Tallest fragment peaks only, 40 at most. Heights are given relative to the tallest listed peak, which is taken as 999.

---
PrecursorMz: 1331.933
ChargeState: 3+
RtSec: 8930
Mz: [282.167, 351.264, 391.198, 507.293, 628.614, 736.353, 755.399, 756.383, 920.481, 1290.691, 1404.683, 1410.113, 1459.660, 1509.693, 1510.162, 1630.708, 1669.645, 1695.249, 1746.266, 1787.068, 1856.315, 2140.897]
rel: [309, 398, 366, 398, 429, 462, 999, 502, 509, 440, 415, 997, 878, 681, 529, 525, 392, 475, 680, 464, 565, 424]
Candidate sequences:
- GILGYTEDQVVSCDFNSDSHSSTFDAGAGIALNDNFVK | 60%
Neutral mass: 3992.777 Da
Labelled peaks:
ion	m/z
y4	507.293
y6	736.353
y8	920.481
y27++	1410.113
y28++	1459.660
y31++	1630.708
y32++	1695.249

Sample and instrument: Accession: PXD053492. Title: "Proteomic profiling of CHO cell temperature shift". Sample organism: Cricetulus griseus. Protein cleavage by trypsin. MS instrument: Orbitrap Eclipse | fragmentation: HCD.